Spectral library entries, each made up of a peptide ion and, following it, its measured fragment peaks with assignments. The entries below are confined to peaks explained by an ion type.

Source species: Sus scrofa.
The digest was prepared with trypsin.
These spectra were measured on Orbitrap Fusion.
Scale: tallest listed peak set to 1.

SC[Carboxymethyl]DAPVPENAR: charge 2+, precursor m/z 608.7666
175.12 : 0.23 y1
221.06 : 0.14 a2
249.05 : 0.13 b2
364.08 : 0.45 b3
435.12 : 0.08 b4
586.29 : 0.60 y5
782.41 : 1.00 y7
853.45 : 0.10 y8
968.48 : 0.13 y9
Confidence: confident, 99%

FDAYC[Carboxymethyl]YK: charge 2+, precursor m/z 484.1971
120.08 : 1.00 imm. F
129.10 : 0.14 y1-H2O
130.09 : 0.07 y1-NH3
136.08 : 0.07 imm. Y
147.11 : 0.20 y1
235.11 : 0.22 a2
263.10 : 0.17 b2
310.18 : 0.13 y2
334.14 : 0.03 b3
350.13 : 0.03 internal DAY
396.12 : 0.05 internal AYC[Carboxymethyl]
471.19 : 0.13 y3
511.15 : 0.02 internal DAYC[Carboxymethyl]
634.26 : 0.10 y4
705.29 : 0.32 y5
802.31 : 0.03 y6-H2O
820.32 : 0.25 y6
Confidence: confident, 99%

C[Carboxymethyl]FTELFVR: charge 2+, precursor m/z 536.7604
120.08 : 0.11 imm. F
134.03 : 0.08 a1
175.12 : 0.12 y1
203.10 : 0.03 internal TE-CO
213.09 : 0.03 internal TE-H2O
221.13 : 0.02 internal FT-CO
231.10 : 0.06 internal TE
249.12 : 0.02 internal FT
257.16 : 0.02 y2-NH3
274.19 : 0.08 y2
281.10 : 1.00 a2
291.08 : 0.02 b2-H2O
309.09 : 0.18 b2
344.18 : 0.02 internal TEL
373.71 : 0.04 y6-H2O(2+)
382.72 : 0.02 y6(2+)
392.13 : 0.09 b3-H2O
404.23 : 0.02 y3-NH3
410.14 : 0.05 b3
421.26 : 0.30 y3
447.25 : 0.05 y7-H2O(2+)
491.25 : 0.01 internal FTEL
517.31 : 0.01 y4-NH3
521.17 : 0.04 b4-H2O
527.76 : 0.07 p-H2O(2+)
534.34 : 0.46 y4
539.18 : 0.02 b4
634.26 : 0.01 b5-H2O
645.37 : 0.04 y5-H2O
663.38 : 0.39 y5
746.42 : 0.04 y6-H2O
764.43 : 0.97 y6
911.50 : 0.04 y7
Confidence: confident, 99%

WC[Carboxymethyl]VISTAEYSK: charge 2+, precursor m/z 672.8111
129.10 : 0.14 y1-H2O
130.09 : 0.83 y1-NH3
136.07 : 0.35 imm. Y
147.11 : 0.15 y1
159.09 : 0.47 imm. W
201.12 : 0.52 internal IS
234.14 : 0.24 y2
320.11 : 0.31 a2
348.10 : 0.68 b2
397.21 : 0.13 y3
447.17 : 0.28 b3
526.25 : 0.09 y4
597.29 : 0.15 y5
698.34 : 0.23 y6
785.37 : 1.00 y7
898.45 : 0.83 y8
997.52 : 0.99 y9
1158.53 : 0.41 y10
Confidence: confident, 99%

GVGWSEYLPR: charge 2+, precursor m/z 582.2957
129.10 : 0.40 a2
136.08 : 0.13 imm. Y
157.10 : 0.08 b2
159.09 : 0.21 imm. W
175.12 : 0.13 y1
272.17 : 0.16 y2
385.26 : 0.07 y3
467.23 : 0.09 y7-NH3(2+)
548.32 : 0.20 y4
573.30 : 0.26 p-H2O(2+)
659.35 : 0.16 y5-H2O
677.36 : 0.27 y5
764.40 : 1.00 y6
1007.50 : 0.44 y8
Confidence: confident, 99%